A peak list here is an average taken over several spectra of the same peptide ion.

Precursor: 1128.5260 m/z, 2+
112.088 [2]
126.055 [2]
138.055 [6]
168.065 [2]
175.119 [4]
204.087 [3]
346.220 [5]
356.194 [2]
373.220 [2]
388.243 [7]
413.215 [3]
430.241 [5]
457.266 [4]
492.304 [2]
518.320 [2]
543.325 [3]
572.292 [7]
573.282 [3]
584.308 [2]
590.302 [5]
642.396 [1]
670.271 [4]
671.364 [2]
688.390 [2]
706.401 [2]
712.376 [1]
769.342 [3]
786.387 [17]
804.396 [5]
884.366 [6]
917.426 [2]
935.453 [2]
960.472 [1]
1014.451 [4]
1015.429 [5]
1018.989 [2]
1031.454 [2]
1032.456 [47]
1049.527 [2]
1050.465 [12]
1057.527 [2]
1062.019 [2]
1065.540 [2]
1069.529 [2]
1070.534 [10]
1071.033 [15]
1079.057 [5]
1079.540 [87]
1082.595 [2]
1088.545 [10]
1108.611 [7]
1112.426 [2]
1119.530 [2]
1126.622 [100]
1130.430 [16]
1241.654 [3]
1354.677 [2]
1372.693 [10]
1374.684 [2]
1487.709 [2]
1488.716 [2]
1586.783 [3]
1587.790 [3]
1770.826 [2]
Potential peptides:
- [iTRAQ4plex]-SRS[Phospho]DVDMDPGSATAVLGPTR, 0.95
Modifications: an iTRAQ 4-plex tag on the N-terminus and phosphorylation on S3
Elemental formula: C86[13C]3H151N27[15N]O36PS
Fragment assignments: 175.119 -> y1, 373.220 -> y3, 430.241 -> y4, 543.325 -> y5, 642.396 -> y6, 1126.622 -> y12, 1241.654 -> y13, 1372.693 -> y14, 1487.709 -> y15, 1586.783 -> y16, 388.243 -> b2, 670.271 -> b4, 769.342 -> b5, 884.366 -> b6, 1130.430 -> b8, 356.194 -> y3-NH3, 413.215 -> y4-NH3, 1108.611 -> y12-H2O, 1354.677 -> y14-H2O, 1770.826 -> y18-H3PO4, 457.266 -> b3-H3PO4, 572.292 -> b4-H3PO4, 671.364 -> b5-H3PO4, 786.387 -> b6-H3PO4, 917.426 -> b7-H3PO4, 1032.456 -> b8-H3PO4, 1112.426 -> b8-H2O, 1079.540 -> precursor-H3PO4++, 1119.530 -> precursor-H2O++, 112.088 -> R-NH3 immonium, 1488.716 -> y15 isotope, 1587.790 -> y16 isotope

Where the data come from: Species of origin: Mus musculus. These are HCD spectra.